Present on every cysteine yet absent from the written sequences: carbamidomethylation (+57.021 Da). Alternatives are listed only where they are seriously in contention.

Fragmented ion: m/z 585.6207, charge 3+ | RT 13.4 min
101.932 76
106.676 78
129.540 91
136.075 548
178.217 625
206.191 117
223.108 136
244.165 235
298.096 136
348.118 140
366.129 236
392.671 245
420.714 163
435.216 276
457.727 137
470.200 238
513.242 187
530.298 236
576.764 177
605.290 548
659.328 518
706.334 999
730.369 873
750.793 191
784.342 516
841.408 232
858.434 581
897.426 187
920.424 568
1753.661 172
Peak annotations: 244.165: y2+; 298.096: b2+; 392.671: b7++; 420.714: y8-H2O++; 513.242: b9++; 530.298: y5+; 659.328: y6+; 730.369: y7+; 784.342: b7+; 841.408: y8-NH3+; 858.434: y8+; 897.426: b8+
Peptide: CHKTGEALQAESQAPK
Match confidence: probable
Modifications: only the fixed ones | Formula: C72H119N23O26S | Error: -0.8 ppm | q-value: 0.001

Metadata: Recorded for this sample: run type: standard; material: synthetic tryptic peptide pool. Fragmentation: HCD; instrument: Orbitrap Fusion ETD. Sample: chemically synthesised peptides.